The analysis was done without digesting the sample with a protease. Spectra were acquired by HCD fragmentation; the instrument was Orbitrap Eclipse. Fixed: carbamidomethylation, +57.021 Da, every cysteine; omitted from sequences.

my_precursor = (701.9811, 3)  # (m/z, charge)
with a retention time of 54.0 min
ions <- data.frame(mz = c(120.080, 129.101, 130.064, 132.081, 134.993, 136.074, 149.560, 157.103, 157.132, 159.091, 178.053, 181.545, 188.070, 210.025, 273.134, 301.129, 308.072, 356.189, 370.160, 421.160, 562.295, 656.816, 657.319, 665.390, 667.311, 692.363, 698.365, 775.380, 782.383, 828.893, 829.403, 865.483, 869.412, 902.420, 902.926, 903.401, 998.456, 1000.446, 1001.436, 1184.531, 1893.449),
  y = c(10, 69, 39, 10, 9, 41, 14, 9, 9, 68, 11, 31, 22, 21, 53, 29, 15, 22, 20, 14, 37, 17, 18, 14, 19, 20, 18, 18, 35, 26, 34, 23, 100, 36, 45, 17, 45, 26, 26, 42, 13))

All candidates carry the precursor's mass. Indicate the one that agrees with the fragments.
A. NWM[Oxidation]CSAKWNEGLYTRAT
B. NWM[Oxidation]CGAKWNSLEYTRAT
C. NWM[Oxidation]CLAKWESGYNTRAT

C - NWM[Oxidation]CLAKWESGYNTRAT. For the b and y ions, the match counts are 3 for A, 3 for B and 9 for C.

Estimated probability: 99%
Peaks accounted for: imm Y 136.074; imm W 159.091; a2 273.134; b2 301.129; M[Oxidation]C internal 308.072; M[Oxidation]CL internal 421.160; y5 562.295; y11++ 656.816; y11++ 13C 657.319; y7 782.383; y14++ 828.893; y8 869.412; y15++ 902.420; y15++ 13C 902.926; b7-NH3 903.401; y9 998.456; y10 1184.531